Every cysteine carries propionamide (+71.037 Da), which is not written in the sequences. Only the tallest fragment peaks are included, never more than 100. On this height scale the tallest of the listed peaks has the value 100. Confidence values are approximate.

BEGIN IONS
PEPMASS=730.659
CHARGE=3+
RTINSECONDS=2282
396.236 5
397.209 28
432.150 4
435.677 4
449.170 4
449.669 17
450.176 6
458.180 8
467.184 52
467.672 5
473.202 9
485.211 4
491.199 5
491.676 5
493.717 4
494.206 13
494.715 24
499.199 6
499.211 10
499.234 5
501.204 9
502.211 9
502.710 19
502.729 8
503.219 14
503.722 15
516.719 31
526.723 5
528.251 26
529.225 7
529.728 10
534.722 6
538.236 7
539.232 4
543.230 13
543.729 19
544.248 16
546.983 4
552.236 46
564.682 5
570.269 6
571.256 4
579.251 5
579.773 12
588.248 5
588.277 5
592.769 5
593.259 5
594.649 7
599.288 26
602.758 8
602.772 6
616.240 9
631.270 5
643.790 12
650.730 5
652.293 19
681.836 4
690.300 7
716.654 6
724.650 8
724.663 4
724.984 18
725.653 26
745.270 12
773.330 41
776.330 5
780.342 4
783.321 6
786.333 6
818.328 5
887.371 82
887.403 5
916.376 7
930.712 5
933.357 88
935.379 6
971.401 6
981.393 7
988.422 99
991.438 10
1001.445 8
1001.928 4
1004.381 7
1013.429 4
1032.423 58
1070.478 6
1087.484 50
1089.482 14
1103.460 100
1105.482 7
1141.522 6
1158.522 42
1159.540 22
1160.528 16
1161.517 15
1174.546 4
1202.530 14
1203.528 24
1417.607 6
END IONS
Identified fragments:
397.209 → y3 +SYK
528.251 → y4 +M
599.288 → y5 +A
773.330 → y6 +C
887.371 → y7 +N
988.422 → y8 +T
494.715 → y8 2+
1087.484 → y9 +V
544.248 → y9 2+
1158.522 → y10 +A
579.773 → y10 2+
1001.445 → y17 2+
818.328 → b7
933.357 → b8 +D
467.184 → b8 2+
1032.423 → b9 +V
516.719 → b9 2+
1103.460 → b10 +A
552.236 → b10 2+
1202.530 → b11 +V
652.293 → b12 2+ +T
1417.607 → b13 +N
435.677 → y7-NH3 2+
971.401 → y8-NH3
1070.478 → y9-NH3
1141.522 → y10-NH3
571.256 → b5-H2O
458.180 → b8-H2O 2+
543.230 → b10-H2O 2+
543.729 → b10-NH3 2+
592.769 → b11-H2O 2+
593.259 → b11-NH3 2+
643.790 → b12-NH3 2+
1013.429 → b18-H2O 2+
724.650 → parent-H2O 3+
724.984 → parent-NH3 3+
501.204 → int DRDN
Top candidate: STEDRDNDVAVTNCAMSYK (confidence 99%)
PTMs: only the fixed ones | Chemical formula: C87H140N26O36S2 | Matched intensity: 66% | From protein: Tenascin-R (TNR, Q92752) | Cleavage: one end was not made by the enzyme | Residues the ladder does not order: S1-T2, E3-N7, S17-K19

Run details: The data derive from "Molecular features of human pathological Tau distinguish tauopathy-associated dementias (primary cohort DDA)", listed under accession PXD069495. The sample originates from Homo sapiens. Recorded for this sample: material: cerebral cortex; clinical group: Alzheimer disease; extract: sarkosyl-insoluble fraction. Peptides were generated by digestion with trypsin. Source instrument: timsTOF Pro.